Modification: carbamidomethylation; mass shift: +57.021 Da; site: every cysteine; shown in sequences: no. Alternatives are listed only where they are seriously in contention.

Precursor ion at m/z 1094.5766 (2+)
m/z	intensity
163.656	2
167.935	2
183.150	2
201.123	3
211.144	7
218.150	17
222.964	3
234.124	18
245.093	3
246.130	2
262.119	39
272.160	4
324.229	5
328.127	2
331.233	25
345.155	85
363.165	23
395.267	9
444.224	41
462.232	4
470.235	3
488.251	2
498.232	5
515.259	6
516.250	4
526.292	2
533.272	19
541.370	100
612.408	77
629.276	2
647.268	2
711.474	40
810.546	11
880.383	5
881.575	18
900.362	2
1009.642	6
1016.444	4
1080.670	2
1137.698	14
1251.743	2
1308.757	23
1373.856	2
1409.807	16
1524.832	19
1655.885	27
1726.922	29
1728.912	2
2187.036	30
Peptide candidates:
1) NFTVAMDTGNGAQAVVAPIIAK 99%
Mods: none
Monoisotopic mass: 2187.1358 Da
Precursor mass error: +1.3 ppm
Share of listed intensity explained: 91%
Protein's organism: Nitrososphaera viennensis
Order taken from the database: N1-F2, P18-I19, A21-K22
Peaks accounted for: 218.150 y2; 331.233 y3; 541.370 y5; 612.408 y6; 711.474 y7; 810.546 y8; 881.575 y9; 1009.642 y10; 1080.670 y11; 1137.698 y12; 1251.743 y13; 1308.757 y14; 1409.807 y15; 1524.832 y16; 1655.885 y17; 1726.922 y18; 262.119 b2; 363.165 b3; 462.232 b4; 533.272 b5; 880.383 b8; 201.123 y2-NH3; 245.093 b2-NH3; 345.155 b3-H2O; 444.224 b4-H2O; 515.259 b5-H2O; 516.250 b5-NH3; 234.124 a2; 183.150 internal PI-CO; 211.144 internal PI; 272.160 internal TVA; 324.229 internal PII; 395.267 internal APII

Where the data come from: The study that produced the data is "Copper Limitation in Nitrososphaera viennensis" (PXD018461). The material is from Nitrososphaera viennensis EN76. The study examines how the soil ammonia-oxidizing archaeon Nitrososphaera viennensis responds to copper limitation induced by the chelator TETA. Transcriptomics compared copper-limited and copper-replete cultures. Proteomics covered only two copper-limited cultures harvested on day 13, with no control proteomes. The sample: strain: EN76; material: cells; treatment: copper limitation (TETA chelator); time: 13 days; extract: TRIzol protein extract. Proteolysis: trypsin. The mass spectrometer was Q Exactive Plus. Processing: isotope clusters collapsed and converted to charge 1; other peaks left as measured.